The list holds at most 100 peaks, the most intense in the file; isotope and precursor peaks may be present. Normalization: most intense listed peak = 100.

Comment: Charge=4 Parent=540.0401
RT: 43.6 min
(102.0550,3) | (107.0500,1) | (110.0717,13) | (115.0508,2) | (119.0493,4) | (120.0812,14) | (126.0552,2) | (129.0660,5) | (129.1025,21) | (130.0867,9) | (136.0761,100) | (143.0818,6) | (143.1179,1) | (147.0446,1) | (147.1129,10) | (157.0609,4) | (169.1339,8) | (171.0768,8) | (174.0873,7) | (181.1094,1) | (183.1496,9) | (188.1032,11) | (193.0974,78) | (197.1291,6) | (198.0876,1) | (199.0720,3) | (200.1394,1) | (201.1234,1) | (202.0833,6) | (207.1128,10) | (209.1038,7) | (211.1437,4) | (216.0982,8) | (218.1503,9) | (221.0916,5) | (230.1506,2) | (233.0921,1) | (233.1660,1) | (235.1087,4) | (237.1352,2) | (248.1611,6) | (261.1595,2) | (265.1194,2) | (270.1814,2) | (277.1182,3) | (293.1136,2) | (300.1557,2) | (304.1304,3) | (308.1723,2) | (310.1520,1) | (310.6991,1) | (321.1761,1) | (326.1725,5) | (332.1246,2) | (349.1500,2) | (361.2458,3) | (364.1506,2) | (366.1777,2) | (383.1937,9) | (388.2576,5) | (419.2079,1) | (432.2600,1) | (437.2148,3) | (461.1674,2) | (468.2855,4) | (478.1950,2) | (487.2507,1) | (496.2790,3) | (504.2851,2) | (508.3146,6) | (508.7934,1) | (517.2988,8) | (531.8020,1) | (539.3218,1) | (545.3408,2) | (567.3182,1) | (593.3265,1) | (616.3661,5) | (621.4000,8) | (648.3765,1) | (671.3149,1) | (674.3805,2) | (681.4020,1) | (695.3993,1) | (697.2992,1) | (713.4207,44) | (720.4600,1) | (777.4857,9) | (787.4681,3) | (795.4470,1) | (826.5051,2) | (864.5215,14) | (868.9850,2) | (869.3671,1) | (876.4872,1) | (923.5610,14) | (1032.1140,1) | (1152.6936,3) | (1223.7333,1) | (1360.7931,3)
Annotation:
mz,ion
102.0550,imm E
110.0717,imm H
120.0812,imm F
129.1025,y1-H2O
130.0867,y1-NH3
136.0761,imm Y
147.1129,y1
169.1339,int. PV-CO
174.0873,int. NS-CO
181.1094,int. HA-CO
183.1496,int. PL-CO
193.0974,a2
197.1291,int. PV
200.1394,y2-H2O
201.1234,y2-NH3
202.0833,int. NS
207.1128,int. SF-CO
209.1038,int. HA
211.1437,int. PL
218.1503,y2
221.0916,b2
230.1506,int. TK
235.1087,int. SF
237.1352,int. VH
277.1182,int. FE
300.1557,int. EGI
308.1723,int. VHA
310.1520,int. HAT
326.1725,int. PVE
349.1500,int. NSF
364.1506,int. SFE
366.1777,int. EVH
383.1937,int. PVEG
388.2576,y4
437.2148,int. EVHA
478.1950,int. NSFE
496.2790,int. PVEGI
517.2988,y5
567.3182,int. PVEGIA
593.3265,int. PLPVEG
616.3661,y6
695.3993,y7-H2O
713.4207,y7
826.5051,y8
923.5610,y9
1152.6936,y11
1223.7333,y12
1360.7931,y13
Peptide call: GYNSFEVHATKPLPVEGIAK
Certainty: almost certain, 99%
Alternative assignments: none
Mods: none
Error: +2.2 ppm
Bonds covered: 12 of 19
Protein: Flagellar filament outer layer protein FlaA (TPE_2526, S6A1Z4)
Neutral mass: 2156.131 Da
Apparently also in the isolation window: NTSGVLFLTK (2+, m/z 540.31): b2 216.0982, y2 248.1611, y3 361.2458, y4 508.3146, y5 621.4000, y7 777.4857, y8 864.5215

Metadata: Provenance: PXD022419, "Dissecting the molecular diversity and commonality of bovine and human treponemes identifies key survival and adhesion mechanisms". Sample details: organism: Treponema pedis; material: cell pellet. The sample was digested using trypsin. Instrument for these spectra: Q Exactive.